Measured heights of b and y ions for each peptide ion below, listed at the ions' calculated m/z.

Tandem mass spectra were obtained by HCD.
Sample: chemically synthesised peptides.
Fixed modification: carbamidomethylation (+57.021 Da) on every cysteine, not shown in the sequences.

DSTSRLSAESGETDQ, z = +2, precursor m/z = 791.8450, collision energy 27
147.076	100	y(1)
203.066	3	b(2)
262.103	91	y(2)
304.114	1	b(3)
363.151	57	y(3)
391.146	1	b(4)
492.194	5	y(4)
517.741	2	b(10)²⁺
546.252	4	b(11)²⁺
547.247	17	b(5)
549.215	14	y(5)
596.776	2	y(11)²⁺
610.773	10	b(12)²⁺
636.247	27	y(6)
660.331	22	b(6)
661.297	10	b(13)²⁺
690.815	2	y(13)²⁺
718.810	7	b(14)²⁺
747.363	29	b(7)
765.290	11	y(7)
818.400	33	b(8)
836.327	8	y(8)
923.359	4	y(9)
947.443	64	b(9)
1034.475	29	b(10)
1036.443	2	y(10)
1091.496	15	b(11)
1192.544	6	y(11)
1220.539	48	b(12)
1279.576	2	y(12)
1321.587	17	b(13)
1436.614	3	b(14)

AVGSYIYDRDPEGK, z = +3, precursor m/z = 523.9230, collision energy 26
147.113	1	y(1)
171.113	17	b(2)
204.134	6	y(2)
228.134	1	b(3)
315.166	1	b(4)
333.177	1	y(3)
351.182	1	y(6)²⁺
408.696	1	y(7)²⁺
430.230	17	y(4)
478.230	1	b(5)
490.228	2	y(8)²⁺
545.257	1	y(5)
546.770	3	y(9)²⁺
628.301	5	y(10)²⁺
671.817	5	y(11)²⁺
700.328	100	y(12)²⁺
749.862	3	y(13)²⁺
816.385	1	y(7)
979.448	2	y(8)
1092.532	1	y(9)
1255.595	1	y(10)

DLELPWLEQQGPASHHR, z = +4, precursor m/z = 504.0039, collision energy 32
175.119	62	y(1)
225.122	9	y(3)²⁺
229.118	88	b(2)
268.638	8	y(4)²⁺
304.157	4	y(5)²⁺
312.178	68	y(2)
352.683	53	y(6)²⁺
358.161	95	b(3)
381.194	99	y(7)²⁺
445.223	22	y(8)²⁺
449.237	40	y(3)
471.245	30	b(4)
509.252	34	y(9)²⁺
514.924	59	y(13)³⁺
536.269	57	y(4)
552.618	3	y(14)³⁺
568.298	27	b(5)
573.774	53	y(10)²⁺
607.306	32	y(5)
630.316	71	y(11)²⁺
704.359	68	y(6)
723.355	31	y(12)²⁺
754.377	24	b(6)
761.380	100	y(7)
771.882	35	y(13)²⁺
867.461	8	b(7)
889.439	25	y(8)
1017.497	5	y(9)
1146.540	5	y(10)
1259.624	4	y(11)

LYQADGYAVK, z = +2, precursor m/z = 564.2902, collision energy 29
147.113	50	y(1)
246.181	10	y(2)
277.155	29	b(2)
317.218	10	y(3)
326.669	9	y(6)²⁺
405.213	15	b(3)
426.217	4	y(8)²⁺
480.282	10	y(4)
507.748	10	y(9)²⁺
537.303	22	y(5)
652.330	50	y(6)
723.367	100	y(7)
851.426	72	y(8)
1014.489	19	y(9)

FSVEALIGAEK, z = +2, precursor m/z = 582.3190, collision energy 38
147.113	47	y(1)
235.108	61	b(2)
276.155	16	y(2)
347.193	24	y(3)
404.214	100	y(4)
517.298	65	y(5)
630.382	41	y(6)
701.419	66	y(7)
830.462	70	y(8)
929.530	27	y(9)
1016.562	26	y(10)

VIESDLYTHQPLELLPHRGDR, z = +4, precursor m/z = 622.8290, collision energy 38
175.119	86	y(1)
213.160	36	b(2)
342.202	4	b(3)
347.167	8	y(3)
369.194	14	y(6)²⁺
482.278	12	y(8)²⁺
503.268	10	y(4)
523.287	11	y(13)³⁺
556.969	8	y(14)³⁺
611.324	7	y(15)³⁺
649.018	10	y(16)³⁺
651.867	100	y(11)²⁺
715.897	29	y(12)²⁺
737.380	12	y(6)
784.426	38	y(13)²⁺
834.950	47	y(14)²⁺
916.482	28	y(15)²⁺
973.024	9	y(16)²⁺

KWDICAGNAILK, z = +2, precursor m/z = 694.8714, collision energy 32
147.113	60	y(1)
260.197	82	y(2)
315.182	21	b(2)
373.281	16	y(3)
416.195	4	b(7)²⁺
423.729	1	y(8)²⁺
430.208	33	b(3)
444.318	12	y(4)
473.216	12	b(8)²⁺
480.271	2	y(9)²⁺
508.735	53	b(9)²⁺
543.293	17	b(4)
558.361	5	y(5)
565.277	2	b(10)²⁺
615.382	24	y(6)
621.819	1	b(11)²⁺
630.824	5	y(11)²⁺
686.420	30	y(7)
703.323	14	b(5)
774.360	11	b(6)
831.382	8	b(7)
846.450	75	y(8)
945.425	22	b(8)
959.534	45	y(9)
1016.462	71	b(9)
1074.561	100	y(10)
1129.546	44	b(10)
1242.630	12	b(11)
1260.641	57	y(11)

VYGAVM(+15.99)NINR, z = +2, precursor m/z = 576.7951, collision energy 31
175.119	19	y(1)
263.139	19	b(2)
289.162	11	y(2)
320.160	20	b(3)
332.166	4	y(5)²⁺
381.700	10	y(6)²⁺
391.198	12	b(4)
402.246	4	y(3)
417.219	3	y(7)²⁺
445.729	3	y(8)²⁺
516.289	13	y(4)
527.261	19	y(9)²⁺
663.324	32	y(5)
762.393	24	y(6)
833.430	10	y(7)
890.451	100	y(8)
1053.515	12	y(9)

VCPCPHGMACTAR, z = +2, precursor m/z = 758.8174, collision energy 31
175.119	5	y(1)
246.156	1	y(2)
260.106	27	b(2)
357.159	1	b(3)
452.200	25	y(8)²⁺
500.726	33	y(9)²⁺
507.234	3	y(4)
517.190	3	b(4)
578.271	6	y(5)
580.742	13	y(10)²⁺
629.268	87	y(11)²⁺
709.283	34	y(12)²⁺
751.301	3	b(6)
766.333	36	y(7)
808.323	1	b(7)
903.392	13	y(8)
1000.445	100	y(9)
1010.401	1	b(9)
1160.476	11	y(10)
1257.529	79	y(11)
1342.516	1	b(12)

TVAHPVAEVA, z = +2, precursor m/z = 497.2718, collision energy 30
189.123	20	y(2)
201.123	10	b(2)
338.692	4	b(7)²⁺
403.214	8	b(8)²⁺
409.219	20	b(4)
506.272	2	b(5)
585.324	3	y(6)
676.378	14	b(7)
793.420	3	y(8)
805.420	100	b(8)
904.489	10	b(9)

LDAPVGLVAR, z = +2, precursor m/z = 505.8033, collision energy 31
175.119	8	y(1)
229.118	64	b(2)
246.156	4	y(2)
300.155	15	b(3)
345.224	5	y(3)
356.229	100	y(7)²⁺
391.748	31	y(8)²⁺
397.208	4	b(4)
458.309	4	y(4)
496.277	4	b(5)
515.330	57	y(5)
614.398	38	y(6)
711.451	93	y(7)
782.488	29	y(8)
897.515	23	y(9)

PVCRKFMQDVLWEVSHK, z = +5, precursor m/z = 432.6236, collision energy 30
147.113	19	y(1)
186.106	3	y(3)²⁺
197.128	21	b(2)
235.640	5	y(4)²⁺
284.172	41	y(2)
300.164	14	y(7)³⁺
371.204	78	y(3)
388.188	25	b(9)³⁺
393.201	16	y(6)²⁺
449.743	14	y(7)²⁺
460.236	10	b(7)²⁺
470.272	73	y(4)
513.260	4	b(4)
524.265	21	b(8)²⁺
581.778	100	b(9)²⁺
599.315	79	y(5)
631.313	45	b(10)²⁺
641.355	5	b(5)
687.855	16	b(11)²⁺
785.394	30	y(6)
788.424	4	b(6)
898.478	3	y(7)

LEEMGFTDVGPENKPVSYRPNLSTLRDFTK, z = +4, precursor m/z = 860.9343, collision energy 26
147.113	2	y(1)
243.134	100	b(2)
372.177	70	b(3)
395.229	2	y(3)
503.217	10	b(4)
510.256	1	y(4)
560.238	6	b(5)
632.011	3	y(16)³⁺
674.709	2	y(17)³⁺
707.307	6	b(6)
712.724	2	y(18)³⁺
788.089	11	y(20)³⁺
807.096	33	y(21)³⁺
825.406	1	b(22)³⁺
840.119	24	y(22)³⁺
849.452	6	y(14)²⁺
878.461	19	y(23)³⁺
912.143	51	y(24)³⁺
923.382	3	b(8)
947.513	28	y(16)²⁺
961.166	25	y(25)³⁺
980.173	88	y(26)³⁺
1011.560	3	y(17)²⁺
1022.450	3	b(9)
1023.854	47	y(27)³⁺
1066.868	73	y(28)³⁺
1079.471	1	b(10)
1109.882	10	y(29)³⁺
1181.629	8	y(20)²⁺
1210.140	16	y(21)²⁺
1259.674	3	y(22)²⁺
1367.712	2	y(24)²⁺

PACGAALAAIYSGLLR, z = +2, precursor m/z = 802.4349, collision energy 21
169.097	13	b(2)
175.119	14	y(1)
329.128	28	b(3)
401.287	13	y(3)
457.186	38	b(5)
458.309	16	y(4)
528.224	41	b(6)
545.341	15	y(5)
641.308	63	b(7)
708.404	46	y(6)
712.345	59	b(8)
718.390	19	y(14)²⁺
783.382	46	b(9)
821.488	29	y(7)
892.525	74	y(8)
896.466	38	b(10)
963.562	100	y(9)
1059.529	16	b(11)
1076.646	42	y(10)
1147.683	43	y(11)
1275.742	19	y(13)
1435.773	17	y(14)